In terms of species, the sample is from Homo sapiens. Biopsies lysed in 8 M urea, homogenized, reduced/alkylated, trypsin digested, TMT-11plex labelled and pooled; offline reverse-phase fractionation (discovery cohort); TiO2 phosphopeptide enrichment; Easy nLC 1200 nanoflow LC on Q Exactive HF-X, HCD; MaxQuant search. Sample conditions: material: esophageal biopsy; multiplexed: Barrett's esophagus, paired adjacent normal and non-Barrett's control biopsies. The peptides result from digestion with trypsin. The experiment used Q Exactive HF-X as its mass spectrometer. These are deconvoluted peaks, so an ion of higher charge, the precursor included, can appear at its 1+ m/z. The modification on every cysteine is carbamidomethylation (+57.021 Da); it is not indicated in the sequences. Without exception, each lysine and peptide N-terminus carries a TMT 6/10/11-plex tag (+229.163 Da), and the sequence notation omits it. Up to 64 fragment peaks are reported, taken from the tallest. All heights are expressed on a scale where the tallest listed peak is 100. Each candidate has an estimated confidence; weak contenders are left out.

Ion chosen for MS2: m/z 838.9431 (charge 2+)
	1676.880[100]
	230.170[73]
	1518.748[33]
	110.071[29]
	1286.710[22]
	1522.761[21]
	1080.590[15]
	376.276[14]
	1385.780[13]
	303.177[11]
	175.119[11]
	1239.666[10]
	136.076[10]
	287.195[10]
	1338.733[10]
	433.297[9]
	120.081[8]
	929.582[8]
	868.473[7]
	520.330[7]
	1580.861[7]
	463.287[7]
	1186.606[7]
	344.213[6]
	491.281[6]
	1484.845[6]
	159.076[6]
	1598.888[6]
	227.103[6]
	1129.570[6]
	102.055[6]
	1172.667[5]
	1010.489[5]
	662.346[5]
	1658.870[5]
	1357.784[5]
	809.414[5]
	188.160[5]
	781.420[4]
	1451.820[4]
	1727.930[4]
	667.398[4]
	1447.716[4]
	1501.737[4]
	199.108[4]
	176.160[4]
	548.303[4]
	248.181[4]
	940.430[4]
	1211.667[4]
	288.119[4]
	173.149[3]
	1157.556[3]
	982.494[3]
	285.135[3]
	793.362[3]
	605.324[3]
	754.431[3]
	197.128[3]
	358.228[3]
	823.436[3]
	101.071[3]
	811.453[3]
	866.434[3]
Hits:
1. GGFGGGFGGSFSGK (99%)
Modifications: only the fixed ones | Formula: C71[13C]8H115N17[15N]2O21 | Calculated mass: 1675.8724 Da | Error: -0.4 ppm | Intensity explained: 50% | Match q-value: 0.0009 | Protein: Keratin, type II cytoskeletal 4 (KRT4, P19013) | Taxon: Homo sapiens | Termini: one end was not made by the enzyme
Annotated peaks: y1 376.28, y2 433.30, y3 520.33, y4 667.40, y5 754.43, y6 811.45, y7 868.47, y11 1186.61, b1 287.20, b2 344.21, b3 491.28, b4 548.30, b5 605.32, b6 662.35, b7 809.41, b8 866.43, b10 1010.49, b11 1157.56, a3 463.29, a7 781.42, a10 982.49, a11 1129.57, precursor 1676.88, imm F 120.08, intact tag 230.17